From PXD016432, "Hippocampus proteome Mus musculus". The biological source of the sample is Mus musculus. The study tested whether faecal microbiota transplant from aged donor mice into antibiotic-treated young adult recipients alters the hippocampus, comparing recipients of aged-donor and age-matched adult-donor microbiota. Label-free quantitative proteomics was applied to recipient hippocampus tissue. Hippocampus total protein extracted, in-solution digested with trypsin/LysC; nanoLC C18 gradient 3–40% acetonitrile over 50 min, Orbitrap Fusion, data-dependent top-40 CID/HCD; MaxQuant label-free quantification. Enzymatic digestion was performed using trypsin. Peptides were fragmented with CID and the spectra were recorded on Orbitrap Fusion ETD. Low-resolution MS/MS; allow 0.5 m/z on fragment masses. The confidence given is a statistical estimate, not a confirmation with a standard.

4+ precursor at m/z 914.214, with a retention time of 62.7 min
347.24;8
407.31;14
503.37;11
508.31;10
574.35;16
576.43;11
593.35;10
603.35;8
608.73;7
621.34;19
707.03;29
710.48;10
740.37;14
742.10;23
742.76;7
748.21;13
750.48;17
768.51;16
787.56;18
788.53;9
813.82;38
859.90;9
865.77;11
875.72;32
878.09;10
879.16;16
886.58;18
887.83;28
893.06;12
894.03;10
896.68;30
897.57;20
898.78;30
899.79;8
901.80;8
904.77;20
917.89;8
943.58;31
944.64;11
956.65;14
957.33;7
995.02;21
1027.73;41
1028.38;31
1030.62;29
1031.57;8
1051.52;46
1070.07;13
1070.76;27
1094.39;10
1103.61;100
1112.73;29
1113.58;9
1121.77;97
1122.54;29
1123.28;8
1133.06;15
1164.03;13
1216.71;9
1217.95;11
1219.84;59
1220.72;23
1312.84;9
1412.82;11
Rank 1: unknown
Measured neutral mass: 3652.827 Da